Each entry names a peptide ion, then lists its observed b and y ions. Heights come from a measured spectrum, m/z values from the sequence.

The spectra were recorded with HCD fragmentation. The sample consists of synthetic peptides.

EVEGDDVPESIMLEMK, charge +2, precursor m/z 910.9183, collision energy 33
(147.113) 35 y1
(229.118) 149 b2
(278.153) 105 y2
(358.161) 28 b3
(407.196) 61 y3
(415.182) 6 b4
(520.280) 110 y4
(530.209) 14 b5
(539.270) 33 y9(2+)
(645.236) 76 b6
(651.320) 173 y5
(744.305) 12 b7
(764.404) 43 y6
(851.437) 101 y7
(980.479) 42 y8
(1077.532) 999 y9
(1176.600) 82 y10
(1291.627) 59 y11
(1406.654) 29 y12
(1463.676) 87 y13
(1592.718) 35 y14

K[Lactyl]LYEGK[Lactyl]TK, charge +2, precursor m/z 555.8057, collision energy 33
(147.113) 32 y1
(248.160) 82 y2
(253.153) 2 y4(2+)
(314.207) 147 b2
(399.206) 5 y6(2+)
(448.277) 40 y3
(477.271) 84 b3
(482.753) 2 b7(2+)
(505.298) 256 y4
(606.313) 8 b4
(634.341) 223 y5
(663.335) 10 b5
(797.404) 999 y6
(910.488) 266 y7

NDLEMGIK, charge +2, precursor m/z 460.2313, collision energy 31
(147.113) 784 y1
(230.077) 495 b2
(260.197) 241 y2
(317.218) 358 y3
(343.161) 69 b3
(448.259) 622 y4
(472.204) 110 b4
(577.301) 999 y5
(603.244) 9 b5
(690.385) 773 y6
(805.412) 539 y7

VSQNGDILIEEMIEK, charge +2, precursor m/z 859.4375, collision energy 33
(147.113) 367 y1
(187.108) 173 b2
(276.155) 382 y2
(315.166) 94 b3
(389.239) 376 y3
(429.209) 89 b4
(520.280) 338 y4
(649.323) 368 y5
(778.365) 707 y6
(891.449) 824 y7
(1004.533) 999 y8
(1117.617) 323 y9
(1232.644) 120 y10
(1289.666) 468 y11
(1403.709) 519 y12

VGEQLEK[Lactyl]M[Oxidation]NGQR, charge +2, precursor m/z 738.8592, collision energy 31
(157.097) 378 b2
(175.119) 449 y1
(286.140) 162 b3
(303.178) 205 y2
(360.199) 279 y3
(411.200) 61 y6(2+)
(414.198) 180 b4
(474.242) 112 y4
(475.722) 66 y7(2+)
(502.242) 13 b8(2+)
(527.282) 97 b5
(532.264) 47 y8(2+)
(559.263) 73 b9(2+)
(587.774) 221 b10(2+)
(621.277) 383 y5
(821.393) 370 y6
(856.441) 27 b7
(950.436) 999 y7
(1063.520) 233 y8
(1117.519) 29 b9
(1174.541) 14 b10
(1191.579) 67 y9

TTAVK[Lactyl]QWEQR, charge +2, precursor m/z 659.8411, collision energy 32
(175.119) 654 y1
(203.103) 277 b2
(274.140) 422 b3
(303.178) 328 y2
(373.208) 141 b4
(373.683) 5 y5(2+)
(432.220) 201 y3
(473.741) 110 y6(2+)
(508.756) 8 b8(2+)
(523.275) 58 y7(2+)
(558.793) 27 y8(2+)
(573.324) 40 b5
(609.317) 21 y9(2+)
(618.299) 469 y4
(701.383) 8 b6
(746.358) 640 y5
(887.462) 8 b7
(946.474) 999 y6
(1016.505) 4 b8
(1045.542) 390 y7
(1116.580) 393 y8
(1217.627) 11 y9

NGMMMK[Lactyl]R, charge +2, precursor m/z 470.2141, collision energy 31
(172.072) 387 b2
(175.119) 265 y1
(303.112) 290 b3
(319.162) 52 y4(2+)
(375.235) 227 y2
(384.682) 22 y5(2+)
(413.193) 16 y6(2+)
(434.153) 8 b4
(506.276) 485 y3
(565.193) 2 b5
(637.316) 999 y4
(768.357) 193 y5
(825.378) 160 y6

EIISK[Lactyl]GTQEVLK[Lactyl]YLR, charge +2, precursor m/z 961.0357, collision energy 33
(175.119) 281 y1
(243.134) 522 b2
(288.203) 120 y2
(356.218) 164 b3
(443.250) 44 b4
(451.266) 230 y3
(651.382) 166 y4
(739.914) 33 y11(2+)
(764.466) 226 y5
(863.535) 160 y6
(992.578) 212 y7
(1120.636) 159 y8
(1221.684) 229 y9
(1278.705) 999 y10
(1478.821) 216 y11
(1565.853) 429 y12
(1678.937) 51 y13